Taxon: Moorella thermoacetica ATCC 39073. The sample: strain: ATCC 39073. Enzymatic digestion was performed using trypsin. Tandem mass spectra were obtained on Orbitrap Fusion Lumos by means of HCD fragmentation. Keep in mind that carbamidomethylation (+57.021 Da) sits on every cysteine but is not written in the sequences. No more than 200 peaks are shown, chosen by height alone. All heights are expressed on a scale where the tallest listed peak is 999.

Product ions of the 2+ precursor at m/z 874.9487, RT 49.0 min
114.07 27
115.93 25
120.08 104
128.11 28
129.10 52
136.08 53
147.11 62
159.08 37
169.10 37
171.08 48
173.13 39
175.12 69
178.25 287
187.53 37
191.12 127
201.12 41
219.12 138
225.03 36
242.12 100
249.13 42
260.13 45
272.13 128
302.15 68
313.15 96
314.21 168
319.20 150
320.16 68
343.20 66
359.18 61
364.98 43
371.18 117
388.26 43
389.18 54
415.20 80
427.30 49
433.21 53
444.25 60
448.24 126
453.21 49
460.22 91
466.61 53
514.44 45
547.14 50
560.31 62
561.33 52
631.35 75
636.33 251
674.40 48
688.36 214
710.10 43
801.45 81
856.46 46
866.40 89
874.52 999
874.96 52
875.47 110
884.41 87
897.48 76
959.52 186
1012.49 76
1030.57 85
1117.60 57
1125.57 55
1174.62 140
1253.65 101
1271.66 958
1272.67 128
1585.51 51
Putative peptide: AFTSAPGSAGTLGAGDQIK, probability 99%
Modifications: none
Formula: C75H121N21O27
Theoretical neutral mass: 1747.8741 Da
Mass error: +5.0 ppm
Intensity explained: 49%
Bond coverage: 13 of 18
Precursor neutral mass: 1747.883 Da
Identified fragments:
147.11  y1
388.26  y3
560.31  y5
631.35  y6
688.36  y7
801.45  y8
959.52  y10
1030.57  y11
1117.60  y12
1174.62  y13
1271.66  y14
636.33  y14(2+)
219.12  b2
320.16  b3
129.10  y1-18
1253.65  y14-18
302.15  b3-18
389.18  b4-18
460.22  b5-18
191.12  a2
159.08  SA internal
169.10  AP internal
242.12  PGS internal
249.13  FT internal
260.13  TSA internal
313.15  SAPG internal
343.20  AGTL internal
120.08  immonium F
1272.67  y14 isotope